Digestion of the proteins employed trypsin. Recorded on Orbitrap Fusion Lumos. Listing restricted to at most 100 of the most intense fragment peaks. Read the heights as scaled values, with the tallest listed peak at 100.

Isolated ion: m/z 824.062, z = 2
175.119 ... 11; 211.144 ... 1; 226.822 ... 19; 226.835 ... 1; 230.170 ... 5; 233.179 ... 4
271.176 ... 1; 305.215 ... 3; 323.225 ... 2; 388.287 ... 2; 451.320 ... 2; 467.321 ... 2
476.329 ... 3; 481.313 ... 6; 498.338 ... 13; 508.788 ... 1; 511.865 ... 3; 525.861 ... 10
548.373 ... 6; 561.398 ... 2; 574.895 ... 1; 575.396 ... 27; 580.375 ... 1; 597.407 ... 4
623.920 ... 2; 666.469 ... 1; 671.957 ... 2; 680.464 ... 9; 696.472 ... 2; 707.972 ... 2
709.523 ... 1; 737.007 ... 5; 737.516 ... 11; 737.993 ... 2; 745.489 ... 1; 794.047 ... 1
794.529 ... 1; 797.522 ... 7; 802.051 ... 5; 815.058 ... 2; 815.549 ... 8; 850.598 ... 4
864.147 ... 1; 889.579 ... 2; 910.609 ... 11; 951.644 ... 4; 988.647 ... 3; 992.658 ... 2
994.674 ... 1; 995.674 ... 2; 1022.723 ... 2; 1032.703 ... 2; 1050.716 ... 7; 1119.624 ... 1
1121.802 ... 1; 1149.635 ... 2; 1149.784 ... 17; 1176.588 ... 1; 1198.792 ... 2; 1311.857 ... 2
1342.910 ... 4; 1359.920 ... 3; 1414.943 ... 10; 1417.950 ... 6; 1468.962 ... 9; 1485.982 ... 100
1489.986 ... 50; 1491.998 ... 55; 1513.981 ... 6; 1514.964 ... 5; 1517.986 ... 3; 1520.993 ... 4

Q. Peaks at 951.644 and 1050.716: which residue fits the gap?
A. Gap of 99.072 observed, consistent with residue mass 99.068 for valine (V).

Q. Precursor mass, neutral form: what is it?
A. From (m/z − 1.00728) × 2 we get 1646.109 Da.

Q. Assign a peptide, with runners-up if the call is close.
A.
* [+304.2071]-K[+304.2071]ITVVPILR (confidence 99%)

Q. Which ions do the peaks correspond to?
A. y1 = 175.119, y2-NH3 = 271.176, cleaved tag = 305.215, y4-NH3 = 481.313, y4 = 498.338, b4(2+) = 525.861, b5(2+) = 575.396, y5-NH3 = 580.375, y5 = 597.407, b6(2+) = 623.920, b7(2+) = 680.464, y6 = 696.472, a1 = 709.523, b8(2+) = 737.007, b1 = 737.516, y7 = 797.522, parent-H2O(2+) = 815.058, parent-NH3(2+) = 815.549, b2 = 850.598, y8 = 910.609, b3 = 951.644, a4 = 1022.723, b4-H2O = 1032.703, b4 = 1050.716, b5 = 1149.784, b7 = 1359.920

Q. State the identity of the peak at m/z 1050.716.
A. The peak at m/z 1050.716 comes from b4, that is, the first 4 residues (KITV), charge 1+.

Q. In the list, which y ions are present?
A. y1, y4, y5, y6, y7 and y8.